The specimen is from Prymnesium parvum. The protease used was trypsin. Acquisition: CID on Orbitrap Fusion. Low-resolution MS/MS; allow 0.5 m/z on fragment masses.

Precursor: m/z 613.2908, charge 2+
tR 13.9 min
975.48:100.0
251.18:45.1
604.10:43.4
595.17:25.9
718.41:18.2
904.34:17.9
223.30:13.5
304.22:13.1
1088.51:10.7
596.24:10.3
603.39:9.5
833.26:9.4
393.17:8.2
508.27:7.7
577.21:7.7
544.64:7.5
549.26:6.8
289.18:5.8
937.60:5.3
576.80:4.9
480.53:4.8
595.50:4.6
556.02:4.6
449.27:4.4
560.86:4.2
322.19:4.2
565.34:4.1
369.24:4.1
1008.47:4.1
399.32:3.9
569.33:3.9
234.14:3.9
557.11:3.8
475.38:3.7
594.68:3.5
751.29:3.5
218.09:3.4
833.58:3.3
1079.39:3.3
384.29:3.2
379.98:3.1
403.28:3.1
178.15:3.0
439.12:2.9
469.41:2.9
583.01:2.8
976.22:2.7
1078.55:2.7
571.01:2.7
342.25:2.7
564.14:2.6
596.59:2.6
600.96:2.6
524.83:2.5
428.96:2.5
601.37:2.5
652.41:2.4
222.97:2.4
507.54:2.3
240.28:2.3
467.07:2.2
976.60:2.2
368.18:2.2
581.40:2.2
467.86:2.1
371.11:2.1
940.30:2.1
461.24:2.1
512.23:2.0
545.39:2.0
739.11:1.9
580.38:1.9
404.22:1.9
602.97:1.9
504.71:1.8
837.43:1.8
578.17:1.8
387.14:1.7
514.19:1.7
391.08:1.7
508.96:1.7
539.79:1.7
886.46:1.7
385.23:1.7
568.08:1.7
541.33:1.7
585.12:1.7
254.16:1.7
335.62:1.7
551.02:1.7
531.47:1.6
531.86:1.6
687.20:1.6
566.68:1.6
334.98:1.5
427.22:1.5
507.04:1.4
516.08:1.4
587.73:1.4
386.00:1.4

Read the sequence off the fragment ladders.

The precursor ion at m/z 613.2908 carries charge 2+, so its neutral mass is 1224.567 Da.

The y-ion series, read from the C-terminus, with a start of 19.018 (water plus a proton):
y2 218.09: +199.07 = a gap that fits A + K/Q (order open)
y3 289.18: +71.09 = A
y(n) 475.38: +186.20 = a gap that fits W, or A + D, or E + G, or S + V (order open)
y(n) 718.41: +243.03 = a gap that fits D + K/Q, or E + N, or G + W, or R + S (order open)
y(n) 833.26: +114.85 = D
y(n) 904.34: +71.08 = A
y(n) 975.48: +71.14 = A
y(n) 1088.51: +113.03 = L/I
Whole peptide (MH+) minus the last y ion: 137.06 = H

b series, reading in from the N-terminus, initial value a proton (1.007):
b2 251.18: +250.17 = a gap that fits H + L/I, or S + Y (order open)
b3 322.19: +71.01 = A
b4 393.17: +70.98 = A
b5 508.27: +115.10 = D
b6 565.34: +57.07 = G
b(n) 751.29: +185.95 = a gap that fits W, or A + D, or E + G, or S + V (order open)
b(n) 937.60: +186.31 = a gap that fits W, or A + D, or E + G, or S + V (order open)
b(n) 1008.47: +70.87 = A
b(n) 1079.39: +70.92 = A
Gap between the last b ion and the whole peptide (MH+, less water): 128.17 = K/Q

From these steps alone: HLAADG(185.95 Da)(186.31 Da)AA(K/Q). Mass does not tell L from I, so L stands for either.

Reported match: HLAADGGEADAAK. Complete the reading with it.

185.95: GE, 186.064 by calculation
186.31: AD, 186.064 by calculation
Calculated mass 1224.573 Da; observed 1224.567 Da.

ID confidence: 0.99
Peak annotations: y2+ = 218.09, a2+ = 223.30, b2+ = 251.18, y3+ = 289.18, b3-H2O+ = 304.22, b3+ = 322.19, b4+ = 393.17, y5+ = 475.38, b5+ = 508.27, b6+ = 565.34, y8+ = 718.41, b8+ = 751.29, y9+ = 833.26, y10+ = 904.34, b10+ = 937.60, y11+ = 975.48, b11+ = 1008.47, b12+ = 1079.39, y12+ = 1088.51